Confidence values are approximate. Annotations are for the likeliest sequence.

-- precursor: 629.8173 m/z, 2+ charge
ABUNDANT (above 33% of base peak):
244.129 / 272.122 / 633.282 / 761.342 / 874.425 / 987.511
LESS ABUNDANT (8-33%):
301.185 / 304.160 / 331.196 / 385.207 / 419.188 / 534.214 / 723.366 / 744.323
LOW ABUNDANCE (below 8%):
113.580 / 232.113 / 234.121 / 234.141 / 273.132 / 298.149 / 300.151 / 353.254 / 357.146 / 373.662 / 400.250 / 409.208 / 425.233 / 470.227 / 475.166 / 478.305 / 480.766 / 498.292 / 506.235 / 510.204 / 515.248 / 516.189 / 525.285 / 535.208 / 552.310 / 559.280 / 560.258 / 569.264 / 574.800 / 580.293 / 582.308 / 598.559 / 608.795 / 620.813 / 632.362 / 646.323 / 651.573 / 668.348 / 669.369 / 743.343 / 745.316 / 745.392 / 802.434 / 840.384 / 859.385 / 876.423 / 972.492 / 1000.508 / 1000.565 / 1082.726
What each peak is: a2 at 244.13 | b2 at 272.12 | y2 at 304.16 | b3 at 385.21 | y3 at 419.19 | b4 at 498.29 | y4 at 534.21 | p-H2O++ at 620.81 | y5 at 633.28 | y6 at 761.34 | y7 at 874.43 | y8 at 987.51
First choice: [Carbamidomethyl]-DVLLQVDDER
Assignment confidence: favoured, 65%
Other possibilities: D[Carbamidomethyl]VLLQVDDER, outside chance, 5%
Precursor neutral mass: 1257.620 Da

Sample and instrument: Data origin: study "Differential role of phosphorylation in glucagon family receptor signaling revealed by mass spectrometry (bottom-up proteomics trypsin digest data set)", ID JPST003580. organism=Homo sapiens. The study asks which C-terminal tail residues of glucagon-family class B1 GPCRs (GCGR, GIPR, GLP-1R) become phosphorylated after agonist stimulation. In this bottom-up dataset, HEK293-derived cells transiently expressing FLAG-tagged GCGR or GIPR were stimulated for 10 min with 1 µM native peptide agonist or DMSO vehicle. In a further GCGR experiment, cells were treated with a biotinylated agonist or antagonist and the receptor was enriched on streptavidin. Receptors were immunoprecipitated or enriched and digested with trypsin for phosphopeptide quantification. The sample: strain: FreeStyle 293-F; material: cells; treatment: glucagon (1-29); dose: 1 µM; time: 10 min. Proteolysis was carried out with trypsin.